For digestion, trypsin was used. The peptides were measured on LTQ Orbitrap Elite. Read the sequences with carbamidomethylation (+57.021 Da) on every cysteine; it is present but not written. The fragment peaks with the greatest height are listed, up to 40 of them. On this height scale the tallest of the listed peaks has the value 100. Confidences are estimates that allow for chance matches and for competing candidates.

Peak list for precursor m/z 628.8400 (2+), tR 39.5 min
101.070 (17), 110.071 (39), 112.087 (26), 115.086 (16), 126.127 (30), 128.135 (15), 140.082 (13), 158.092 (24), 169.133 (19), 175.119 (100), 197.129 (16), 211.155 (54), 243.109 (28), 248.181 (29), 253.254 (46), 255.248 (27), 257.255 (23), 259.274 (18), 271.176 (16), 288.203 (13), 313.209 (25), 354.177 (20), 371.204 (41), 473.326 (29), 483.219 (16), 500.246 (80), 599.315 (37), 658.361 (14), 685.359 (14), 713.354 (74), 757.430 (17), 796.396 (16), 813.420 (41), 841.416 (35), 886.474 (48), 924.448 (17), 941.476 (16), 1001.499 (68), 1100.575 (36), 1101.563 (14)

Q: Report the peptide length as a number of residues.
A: Peptide length = 10 residues.

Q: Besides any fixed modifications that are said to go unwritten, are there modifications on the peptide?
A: No modification to report.

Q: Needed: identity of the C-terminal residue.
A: That is arginine (R).

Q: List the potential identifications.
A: RVDEVNQQLR
Estimated confidence: 99%

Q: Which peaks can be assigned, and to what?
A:
| m/z | ion |
|---|---|
| 175.119 | y1 |
| 288.203 | y2 |
| 658.361 | y5 |
| 757.430 | y6 |
| 886.474 | y7 |
| 1001.499 | y8 |
| 1100.575 | y9 |
| 371.204 | b3 |
| 500.246 | b4 |
| 599.315 | b5 |
| 713.354 | b6 |
| 841.416 | b7 |
| 158.092 | y1-NH3 |
| 271.176 | y2-NH3 |
| 354.177 | b3-NH3 |
| 483.219 | b4-NH3 |
| 685.359 | a6 |
| 813.420 | a7 |
| 243.109 | int NQ |
| 101.070 | immonium Q |
| 112.087 | immonium R-NH3 |

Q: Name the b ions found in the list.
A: b3, b4, b5, b6 and b7.

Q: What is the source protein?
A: Ribosome-binding protein 1 (MGAL_10B058790, A0A8B6CZE9), residues 163 to 172.

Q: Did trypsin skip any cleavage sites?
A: Missed sites: 1, after R1.